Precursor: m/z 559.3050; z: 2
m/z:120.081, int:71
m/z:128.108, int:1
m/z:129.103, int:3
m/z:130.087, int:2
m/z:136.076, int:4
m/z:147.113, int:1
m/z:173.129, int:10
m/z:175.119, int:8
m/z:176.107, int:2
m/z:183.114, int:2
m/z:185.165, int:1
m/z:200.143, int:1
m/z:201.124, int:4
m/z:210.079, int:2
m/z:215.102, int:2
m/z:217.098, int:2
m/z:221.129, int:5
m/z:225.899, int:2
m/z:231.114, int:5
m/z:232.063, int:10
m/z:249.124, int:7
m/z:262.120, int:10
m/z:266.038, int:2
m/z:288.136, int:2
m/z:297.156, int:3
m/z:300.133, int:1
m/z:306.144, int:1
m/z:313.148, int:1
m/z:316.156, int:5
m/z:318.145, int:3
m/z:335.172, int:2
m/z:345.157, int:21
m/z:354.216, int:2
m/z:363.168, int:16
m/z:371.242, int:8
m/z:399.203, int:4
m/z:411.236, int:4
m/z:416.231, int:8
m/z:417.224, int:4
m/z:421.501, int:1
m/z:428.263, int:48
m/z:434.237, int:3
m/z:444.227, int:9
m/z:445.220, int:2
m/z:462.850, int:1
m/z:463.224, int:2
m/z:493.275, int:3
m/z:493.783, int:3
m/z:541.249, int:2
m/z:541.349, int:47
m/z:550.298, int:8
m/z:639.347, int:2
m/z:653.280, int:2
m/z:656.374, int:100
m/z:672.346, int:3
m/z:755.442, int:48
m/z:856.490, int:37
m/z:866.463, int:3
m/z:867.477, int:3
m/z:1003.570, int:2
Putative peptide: GGFTVDIGPVR
Confidence: very high, 99%
Alternatives: none
Molecular formula: C50H80N14O15 | Intensity explained: 85% | Cleavages seen: 8 of 10 | Measured neutral mass: 1116.595 Da | Residues the ladder does not order: P9-V10
Assigned peaks: 120.08 immonium F; 173.13 internal TV-CO; 175.12 y1; 183.11 internal TV-H2O; 201.12 internal TV; 215.10 internal VD; 221.13 internal FT-CO; 231.11 internal FT-H2O; 249.12 internal FT; 262.12 b3; 288.14 internal GFT-H2O; 306.14 internal GFT; 335.17 a4; 345.16 b4-H2O; 354.22 y3-NH3; 363.17 b4; 371.24 y3; 411.24 y4-NH3; 428.26 y4; 444.23 b5-H2O; 463.22 internal FTVD; 493.28 y9-H2O++; 541.35 y5; 550.30 parent-H2O++; 639.35 y6-NH3; 656.37 y6; 672.35 b7-H2O; 755.44 y7; 856.49 y8; 1003.57 y9

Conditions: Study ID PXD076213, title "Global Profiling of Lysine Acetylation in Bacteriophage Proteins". The peptides result from digestion with trypsin. The measurements used Q Exactive HF as the mass spectrometer and HCD for fragmentation.